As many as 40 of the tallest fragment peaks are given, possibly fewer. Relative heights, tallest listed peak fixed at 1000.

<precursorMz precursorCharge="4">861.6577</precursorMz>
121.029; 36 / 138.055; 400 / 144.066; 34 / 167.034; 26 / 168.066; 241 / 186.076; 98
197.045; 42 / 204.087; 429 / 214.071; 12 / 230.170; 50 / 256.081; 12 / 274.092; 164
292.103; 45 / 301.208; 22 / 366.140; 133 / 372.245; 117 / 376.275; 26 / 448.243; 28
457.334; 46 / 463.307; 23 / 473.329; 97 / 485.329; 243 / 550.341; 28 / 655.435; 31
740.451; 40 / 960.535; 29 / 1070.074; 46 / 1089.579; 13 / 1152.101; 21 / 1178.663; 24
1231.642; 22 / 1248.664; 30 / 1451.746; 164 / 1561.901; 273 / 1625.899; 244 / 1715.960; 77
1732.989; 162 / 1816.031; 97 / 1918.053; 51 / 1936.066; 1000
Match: [TMT6plex]-AAIPSALDTNSSK[TMT6plex] carrying about 1711 Da of N-glycan of unsettled composition - very likely
Measured neutral mass: 3442.602 Da
Matched peaks: 138.055 (ox HexNAc fragment) | 144.066 (ox HexNAc fragment) | 168.066 (ox HexNAc-2H2O) | 186.076 (ox HexNAc-H2O) | 204.087 (ox HexNAc) | 230.170 (cleaved tag) | 274.092 (ox NeuAc-H2O) | 292.103 (ox NeuAc) | 301.208 (b1) | 366.140 (ox HexHexNAc) | 372.245 (b2) | 376.275 (y1) | 457.334 (a3) | 463.307 (y2) | 485.329 (b3) | 550.341 (y3) | 740.451 (b6) | 1070.074 (Y2++) | 1231.642 (y10-NH3) | 1248.664 (y10) | 1732.989 (Y0) | 1936.066 (Y1)

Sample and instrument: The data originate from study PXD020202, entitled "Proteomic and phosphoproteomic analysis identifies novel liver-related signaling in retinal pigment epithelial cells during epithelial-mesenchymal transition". The sample material stems from Homo sapiens. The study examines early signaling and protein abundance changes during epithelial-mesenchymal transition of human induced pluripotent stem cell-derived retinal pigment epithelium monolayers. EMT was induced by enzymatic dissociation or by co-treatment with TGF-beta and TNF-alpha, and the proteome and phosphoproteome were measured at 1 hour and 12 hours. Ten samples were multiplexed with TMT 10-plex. Proteolysis was carried out with trypsin. The instrument in this experiment was Q Exactive. The software merged each recognised isotope cluster into one peak at charge 1.